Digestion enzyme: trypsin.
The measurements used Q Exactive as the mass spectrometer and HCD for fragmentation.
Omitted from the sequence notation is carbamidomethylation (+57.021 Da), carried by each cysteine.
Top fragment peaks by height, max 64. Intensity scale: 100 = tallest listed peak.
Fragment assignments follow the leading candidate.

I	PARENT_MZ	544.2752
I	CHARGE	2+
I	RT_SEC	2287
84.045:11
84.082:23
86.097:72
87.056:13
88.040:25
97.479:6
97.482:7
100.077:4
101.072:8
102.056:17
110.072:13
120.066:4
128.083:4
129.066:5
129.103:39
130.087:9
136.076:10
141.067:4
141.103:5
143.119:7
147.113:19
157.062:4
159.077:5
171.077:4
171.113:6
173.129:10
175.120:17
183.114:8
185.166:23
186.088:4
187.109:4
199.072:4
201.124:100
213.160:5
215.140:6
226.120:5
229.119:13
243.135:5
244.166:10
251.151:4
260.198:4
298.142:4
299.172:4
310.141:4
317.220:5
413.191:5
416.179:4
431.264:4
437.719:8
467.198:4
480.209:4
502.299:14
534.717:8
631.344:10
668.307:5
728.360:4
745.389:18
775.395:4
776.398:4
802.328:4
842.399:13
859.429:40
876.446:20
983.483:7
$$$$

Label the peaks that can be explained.
84.045: immonium E-H2O
84.082: immonium K-NH3
86.097: immonium L/I
87.056: immonium N
88.040: a1
102.056: immonium E
129.103: y1-H2O
130.087: y1-NH3
143.119: internal GI-CO
147.113: y1
171.113: internal GI
186.088: internal AN
201.124: a2
229.119: b2
260.198: y2
317.220: y3
431.264: y4
502.299: y5
631.344: y6
728.360: y7-NH3
745.389: y7
842.399: y8-NH3
859.429: y8

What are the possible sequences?
DINNEANGIK (near certain, 99%)

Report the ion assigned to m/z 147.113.
m/z 147.113 corresponds to y1, i.e. the last residue (K), charge 1+.

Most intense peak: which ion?
That peak, m/z 201.124, is a2: the first 2 residues (DI), charge 1+, minus CO.

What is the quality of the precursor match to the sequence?
+4.9 ppm, based on a calculated m/z of 544.2726.